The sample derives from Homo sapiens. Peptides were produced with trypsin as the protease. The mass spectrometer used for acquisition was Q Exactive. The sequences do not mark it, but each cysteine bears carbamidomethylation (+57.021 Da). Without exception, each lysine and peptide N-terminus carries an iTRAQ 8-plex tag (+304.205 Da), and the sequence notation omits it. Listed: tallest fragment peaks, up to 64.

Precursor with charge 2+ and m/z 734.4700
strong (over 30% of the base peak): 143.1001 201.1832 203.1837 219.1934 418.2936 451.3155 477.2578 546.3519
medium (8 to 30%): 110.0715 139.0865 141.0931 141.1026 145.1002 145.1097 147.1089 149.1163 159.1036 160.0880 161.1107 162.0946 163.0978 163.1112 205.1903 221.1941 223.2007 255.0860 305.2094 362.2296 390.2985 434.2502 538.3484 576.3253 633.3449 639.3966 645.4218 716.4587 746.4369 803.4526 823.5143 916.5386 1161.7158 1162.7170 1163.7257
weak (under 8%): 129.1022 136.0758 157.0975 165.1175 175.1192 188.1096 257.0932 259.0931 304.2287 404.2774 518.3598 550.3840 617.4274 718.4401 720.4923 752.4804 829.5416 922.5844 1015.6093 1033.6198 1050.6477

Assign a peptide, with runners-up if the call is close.
* LQVALTSK, 99%

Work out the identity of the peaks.
305.21 (cleaved tag), 390.30 (a1), 418.29 (b1), 451.32 (y1), 518.36 (a2), 538.35 (y2), 546.35 (b2), 617.43 (a3), 639.40 (y3), 645.42 (b3), 716.46 (b4), 752.48 (y4), 823.51 (y5), 829.54 (b5), 922.58 (y6), 1033.62 (y7-17), 1050.65 (y7)

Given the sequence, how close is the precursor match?
Calculated m/z: 734.4714; error: -1.9 ppm.

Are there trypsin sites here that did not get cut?
No missed sites.

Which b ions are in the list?
b1, b2, b3, b4 and b5.

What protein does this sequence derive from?
Collagen alpha-3(VI) chain (COL6A3, P12111), residues 2476 to 2483.